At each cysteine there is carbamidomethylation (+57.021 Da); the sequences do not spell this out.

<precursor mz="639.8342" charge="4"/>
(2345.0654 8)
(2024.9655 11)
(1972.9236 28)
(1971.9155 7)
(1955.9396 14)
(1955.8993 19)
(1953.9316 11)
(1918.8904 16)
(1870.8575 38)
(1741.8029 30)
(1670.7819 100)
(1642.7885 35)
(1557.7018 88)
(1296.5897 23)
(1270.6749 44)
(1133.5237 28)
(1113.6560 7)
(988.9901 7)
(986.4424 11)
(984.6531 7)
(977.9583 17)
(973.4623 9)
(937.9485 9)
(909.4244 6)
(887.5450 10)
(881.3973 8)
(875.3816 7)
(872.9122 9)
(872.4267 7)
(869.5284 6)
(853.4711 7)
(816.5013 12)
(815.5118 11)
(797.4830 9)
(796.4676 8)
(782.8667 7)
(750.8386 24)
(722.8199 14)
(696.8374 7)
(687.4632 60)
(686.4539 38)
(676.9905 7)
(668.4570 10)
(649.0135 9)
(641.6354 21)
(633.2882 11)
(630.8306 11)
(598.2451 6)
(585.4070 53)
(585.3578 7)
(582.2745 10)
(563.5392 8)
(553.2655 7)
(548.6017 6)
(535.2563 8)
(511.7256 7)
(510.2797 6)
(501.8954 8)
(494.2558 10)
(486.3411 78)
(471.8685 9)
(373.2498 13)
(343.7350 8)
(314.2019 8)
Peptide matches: {"RHHSDLYSHYFGGLAETVLVVR": "99%"}
Formula: C116H174N34O32
Calculated monoisotopic mass: 2555.3033 Da
Explained intensity: 58%
Bonds covered: 13 of 21
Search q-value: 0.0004
Precursor neutral mass: 2555.308 Da
Fragment matches: y6^2 at 343.7350 | y3 at 373.2498 | y4 at 486.3411 | y5 at 585.4070 | b5 at 633.2882 | y6-H2O at 668.4570 | y6 at 686.4539 | b12^2 at 750.8386 | y7-H2O at 797.4830 | y7 at 815.5118 | b7 at 909.4244 | b17-NH3^2 at 977.9583 | b17^2 at 986.4424 | y11 at 1113.6560 | b9 at 1133.5237 | b10 at 1296.5897 | b13 at 1557.7018 | a14 at 1642.7885 | b14 at 1670.7819 | b15 at 1741.8029 | b16 at 1870.8575 | b17-H2O at 1953.9316 | b17 at 1971.9155

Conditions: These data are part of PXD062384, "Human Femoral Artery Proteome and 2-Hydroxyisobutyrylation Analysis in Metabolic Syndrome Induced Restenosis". Biological source: Homo sapiens. Peptides were generated by digestion with trypsin. Instrument | timsTOF Pro. Fragment m/z values are singly charged equivalents where a charge could be assigned, and as recorded otherwise.